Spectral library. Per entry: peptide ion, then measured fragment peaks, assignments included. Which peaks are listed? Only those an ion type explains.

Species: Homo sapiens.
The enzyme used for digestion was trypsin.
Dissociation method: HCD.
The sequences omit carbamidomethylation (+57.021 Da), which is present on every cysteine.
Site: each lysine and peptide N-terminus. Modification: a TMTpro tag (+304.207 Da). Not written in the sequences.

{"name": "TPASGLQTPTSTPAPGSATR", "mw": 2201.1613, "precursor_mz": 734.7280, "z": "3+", "masses": [143.117, 169.097, 171.113, 175.119, 181.097, 199.107, 212.103, 230.113, 242.150, 294.658, 406.263, 571.282, 574.353, 588.308, 659.345, 661.386, 700.395, 718.406, 739.374, 756.398, 803.494, 831.489, 857.446, 944.477, 959.548, 1045.523, 1060.594, 1061.598, 1124.568, 1142.577, 1143.579, 1243.623, 1244.626], "heights": [6, 6, 17, 10, 8, 17, 7, 8, 5, 8, 55, 13, 19, 36, 8, 16, 10, 100, 6, 93, 13, 39, 14, 21, 17, 13, 9, 10, 5, 54, 69, 7, 9], "ion": ["internal-GL-CO", "internal-PA", "internal-GL", "y1", "internal-TP-H2O", "internal-TP", "internal-QT-H2O", "internal-QT", "internal-LQ", "y6++", "b1", "y6-NH3", "b3", "y6", "y7", "b4", "b5-H2O", "b5", "y8-NH3", "y8", "a6", "b6", "y9", "y10", "b7", "y11", "b8", "b8 iso1", "y12-H2O", "y12", "y12 iso1", "y13", "y13 iso1"]}
Confidence in the match: almost certain

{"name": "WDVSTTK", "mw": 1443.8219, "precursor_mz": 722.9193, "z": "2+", "masses": [159.091, 305.216, 451.322, 463.301, 491.295, 552.369, 606.322, 653.416, 677.395, 705.390, 740.448, 764.425, 774.413, 792.422, 839.516, 865.474, 875.459, 893.469, 954.543, 966.523, 976.506, 994.517], "heights": [4, 26, 34, 20, 28, 28, 100, 26, 12, 40, 50, 4, 4, 28, 37, 3, 10, 17, 28, 3, 8, 9], "ion": ["imm(W)", "tag ion", "y1", "a1", "b1", "y2", "b2", "y3", "a3", "b3", "y4", "a4", "b4-H2O", "b4", "y5", "a5", "b5-H2O", "b5", "y6", "a6", "b6-H2O", "b6"]}
Confidence in the match: almost certain

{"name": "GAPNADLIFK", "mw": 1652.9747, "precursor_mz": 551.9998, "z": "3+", "masses": [120.081, 212.103, 283.140, 305.216, 362.237, 398.166, 405.279, 433.274, 451.321, 598.388, 644.369, 711.472, 715.406, 813.405, 824.555, 830.432, 915.524, 943.516], "heights": [12, 16, 3, 5, 9, 18, 8, 91, 39, 85, 31, 16, 6, 4, 2, 100, 2, 14], "ion": ["imm(F)", "internal-PN", "internal-APN", "tag ion", "b1", "internal-PNAD", "a2", "b2", "y1", "y2", "b4", "y3", "b5", "b6-NH3", "y4", "b6", "a7", "b7"]}
Confidence in the match: almost certain

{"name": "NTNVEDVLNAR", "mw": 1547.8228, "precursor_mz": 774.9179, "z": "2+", "masses": [158.092, 175.119, 229.129, 246.156, 305.215, 343.172, 360.199, 419.259, 473.282, 520.305, 572.350, 634.348, 687.376, 733.416, 766.407, 816.420, 862.458, 915.490, 977.485, 1012.501, 1029.529, 1076.553, 1130.576], "heights": [7, 28, 5, 7, 7, 12, 5, 13, 9, 6, 100, 20, 21, 11, 11, 8, 7, 7, 42, 7, 10, 12, 14], "ion": ["y1-NH3", "y1", "y2-NH3", "y2", "tag ion", "y3-NH3", "y3", "b1", "y4", "b2", "y5", "b3", "y6", "b4", "precursor-NH3++", "y7", "b5", "y8", "b6", "y9-NH3", "y9", "b7", "y10"]}
Confidence in the match: almost certain